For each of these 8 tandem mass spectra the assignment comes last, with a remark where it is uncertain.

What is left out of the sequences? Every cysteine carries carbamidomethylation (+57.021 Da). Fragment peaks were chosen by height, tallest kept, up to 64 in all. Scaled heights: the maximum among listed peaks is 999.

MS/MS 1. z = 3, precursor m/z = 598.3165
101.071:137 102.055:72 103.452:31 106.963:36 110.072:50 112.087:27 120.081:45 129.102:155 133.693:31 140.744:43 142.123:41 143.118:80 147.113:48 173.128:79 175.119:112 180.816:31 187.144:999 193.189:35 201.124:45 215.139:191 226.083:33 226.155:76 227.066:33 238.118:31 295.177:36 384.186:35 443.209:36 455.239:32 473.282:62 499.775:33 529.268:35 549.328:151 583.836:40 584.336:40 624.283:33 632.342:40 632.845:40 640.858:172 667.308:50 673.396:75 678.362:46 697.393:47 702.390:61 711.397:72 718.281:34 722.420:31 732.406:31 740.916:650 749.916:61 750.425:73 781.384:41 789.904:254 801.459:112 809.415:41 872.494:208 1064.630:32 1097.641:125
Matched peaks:
ion	m/z
y(1) +R	175.119
y(4) +QAV	473.282
y(6) +TV	673.396
y(7) +Q	801.459
y(8) +A	872.494
y(10) +PK	1097.641
y(10)^2+	549.328
y(14)^2+	789.904
b(2) +TI	215.139
y(11)-H3PO4^2+	583.836
y(12)-H3PO4^2+	640.858
y(13)-H3PO4^2+	697.393
y(14)-H3PO4^2+	740.916
y(14)-NH3^2+	781.384
b(14)-H3PO4^2+	711.397
a(2)	187.144
internal-IS-CO	173.128
internal-IS	201.124
internal-PK	226.155
Imm-Q	101.071
Imm-R-NH3	112.087
y(11)-H3PO4^2+ M+1	584.336
Matches:
  TISINS(+79.97)PKAQTVQAVR - 99%
Cleavages seen: 7 of 15
Protein match: PHD and RING finger domain-containing protein 1 (PHRF1, Q9P1Y6)
Protein positions: 862-877
Species: Homo sapiens

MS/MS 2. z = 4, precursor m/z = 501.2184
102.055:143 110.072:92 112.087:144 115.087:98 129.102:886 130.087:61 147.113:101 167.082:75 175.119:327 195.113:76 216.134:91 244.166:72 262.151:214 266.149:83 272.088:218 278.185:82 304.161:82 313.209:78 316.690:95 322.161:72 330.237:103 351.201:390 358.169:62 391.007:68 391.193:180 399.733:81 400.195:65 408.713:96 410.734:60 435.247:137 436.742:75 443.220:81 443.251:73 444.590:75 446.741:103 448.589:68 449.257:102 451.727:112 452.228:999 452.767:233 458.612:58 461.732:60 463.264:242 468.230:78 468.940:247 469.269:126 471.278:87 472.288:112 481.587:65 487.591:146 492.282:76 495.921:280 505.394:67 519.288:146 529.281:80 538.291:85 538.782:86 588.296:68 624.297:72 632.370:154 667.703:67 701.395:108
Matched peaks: none
Matches: no reliable match

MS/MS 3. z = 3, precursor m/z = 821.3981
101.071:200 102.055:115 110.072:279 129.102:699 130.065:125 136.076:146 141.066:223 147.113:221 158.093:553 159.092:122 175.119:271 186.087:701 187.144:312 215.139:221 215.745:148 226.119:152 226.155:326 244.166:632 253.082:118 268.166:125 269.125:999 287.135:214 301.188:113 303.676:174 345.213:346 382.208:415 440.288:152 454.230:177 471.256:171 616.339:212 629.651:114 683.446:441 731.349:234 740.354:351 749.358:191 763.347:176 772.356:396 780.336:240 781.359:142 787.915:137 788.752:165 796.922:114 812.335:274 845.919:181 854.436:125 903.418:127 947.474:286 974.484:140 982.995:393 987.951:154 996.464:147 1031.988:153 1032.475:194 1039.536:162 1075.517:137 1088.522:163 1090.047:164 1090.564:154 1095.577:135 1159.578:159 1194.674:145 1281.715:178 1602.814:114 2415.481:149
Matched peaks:
ion	m/z
y(1) +K	147.113
y(2) +P	244.166
y(3) +T	345.213
y(6) +PKL	683.446
y(15)^2+	845.919
y(16)^2+ +D	903.418
y(17)^2+ +W	996.464
y(18)^2+ +A	1031.988
y(19)^2+ +L	1088.522
b(2) +NA	186.087
b(3) +T	287.135
b(5) +LA	471.256
b(7) +WD	772.356
y(1)-H2O	129.102
y(2)-H2O	226.155
y(4)-H2O	440.288
y(9)-NH3	1075.517
y(11)-H3PO4	1194.674
y(12)-H3PO4	1281.715
y(15)-H3PO4^2+	796.922
y(16)-H3PO4^2+	854.436
y(17)-NH3^2+	987.951
y(18)-H3PO4^2+	982.995
y(19)-H3PO4^2+	1039.536
b(3)-H2O	269.125
b(4)-H2O	382.208
b(5)-NH3	454.230
a(2)	158.093
internal-TL-CO	187.144
internal-TL	215.139
Imm-Q	101.071
Imm-H	110.072
Imm-W	159.092
y(18)^2+ M+1	1032.475
Matches:
  NATLAWDSSHSSIQNS(+79.97)PKLTPK - 99%
Cleavages seen: 10 of 21
Protein match: ATP-binding cassette sub-family C member 5 (ABCC5, O15440)
Protein positions: 494-515
Species: Homo sapiens

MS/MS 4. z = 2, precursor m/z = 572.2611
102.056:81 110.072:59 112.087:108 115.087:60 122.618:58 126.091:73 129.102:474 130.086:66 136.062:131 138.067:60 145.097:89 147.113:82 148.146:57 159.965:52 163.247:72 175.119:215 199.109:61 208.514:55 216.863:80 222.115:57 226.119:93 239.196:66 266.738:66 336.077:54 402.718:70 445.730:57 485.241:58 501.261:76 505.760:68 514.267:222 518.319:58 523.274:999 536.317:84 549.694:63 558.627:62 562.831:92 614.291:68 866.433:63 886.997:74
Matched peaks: none
Matches: none found

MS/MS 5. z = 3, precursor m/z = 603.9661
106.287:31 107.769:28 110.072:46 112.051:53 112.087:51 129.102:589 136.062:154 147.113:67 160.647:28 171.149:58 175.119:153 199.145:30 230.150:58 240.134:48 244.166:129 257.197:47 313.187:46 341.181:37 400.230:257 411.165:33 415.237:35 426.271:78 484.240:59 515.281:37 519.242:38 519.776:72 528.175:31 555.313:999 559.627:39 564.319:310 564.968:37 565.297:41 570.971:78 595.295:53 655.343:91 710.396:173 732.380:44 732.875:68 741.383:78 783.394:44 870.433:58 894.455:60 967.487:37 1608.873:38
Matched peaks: none
Matches: no confident match

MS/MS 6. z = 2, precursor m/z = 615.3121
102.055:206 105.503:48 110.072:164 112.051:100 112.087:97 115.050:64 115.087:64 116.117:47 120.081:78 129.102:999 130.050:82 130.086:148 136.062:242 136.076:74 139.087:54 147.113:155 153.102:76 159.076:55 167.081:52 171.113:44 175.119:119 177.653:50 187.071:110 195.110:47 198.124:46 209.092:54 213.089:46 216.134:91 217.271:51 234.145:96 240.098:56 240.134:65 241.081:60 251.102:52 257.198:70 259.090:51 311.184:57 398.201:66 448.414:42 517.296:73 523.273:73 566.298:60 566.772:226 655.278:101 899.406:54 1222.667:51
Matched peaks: none
Matches: none found

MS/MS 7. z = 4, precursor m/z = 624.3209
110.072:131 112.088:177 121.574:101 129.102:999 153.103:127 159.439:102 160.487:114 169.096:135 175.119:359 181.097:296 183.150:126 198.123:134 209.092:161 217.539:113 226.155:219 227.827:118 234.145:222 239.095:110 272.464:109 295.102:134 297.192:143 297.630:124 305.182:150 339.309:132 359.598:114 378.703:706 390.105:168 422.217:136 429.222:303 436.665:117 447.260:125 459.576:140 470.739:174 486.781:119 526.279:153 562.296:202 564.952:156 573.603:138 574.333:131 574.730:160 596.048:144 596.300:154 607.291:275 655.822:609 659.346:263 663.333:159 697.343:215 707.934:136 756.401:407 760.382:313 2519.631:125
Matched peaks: none
Matches: no peptide assigned

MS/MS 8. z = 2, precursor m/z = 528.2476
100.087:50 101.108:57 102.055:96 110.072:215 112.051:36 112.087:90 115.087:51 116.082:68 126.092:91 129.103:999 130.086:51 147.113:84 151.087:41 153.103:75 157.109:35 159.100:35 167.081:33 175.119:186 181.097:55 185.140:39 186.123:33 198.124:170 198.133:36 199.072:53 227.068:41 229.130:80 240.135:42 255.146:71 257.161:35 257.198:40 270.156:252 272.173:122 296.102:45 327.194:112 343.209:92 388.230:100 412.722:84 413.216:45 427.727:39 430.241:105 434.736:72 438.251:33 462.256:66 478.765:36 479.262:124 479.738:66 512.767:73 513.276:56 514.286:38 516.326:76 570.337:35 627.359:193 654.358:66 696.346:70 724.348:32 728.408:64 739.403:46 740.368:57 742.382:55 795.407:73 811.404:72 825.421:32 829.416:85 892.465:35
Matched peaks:
ion	m/z
y(1) +R	175.119
y(3) +PA	343.209
y(4) +S	430.241
y(1)-H2O	157.109
y(2)-NH3	229.130
y(4)-NH3	413.216
y(7)-H3PO4	742.382
y(8)-H3PO4	829.416
b(2)-H2O	198.124
a(1)	101.108
precursor-H3PO4^2+	479.262
Imm-R-NH3	112.087
Matches:
  KST(+79.97)TQSPAR - 40%
  KS(+79.97)TTQSPAR - 30%
  KSTT(+79.97)QSPAR - 20%
The site of the modification is ambiguous.

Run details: The biological material was derived from Homo sapiens. MS instrument: Q Exactive HF.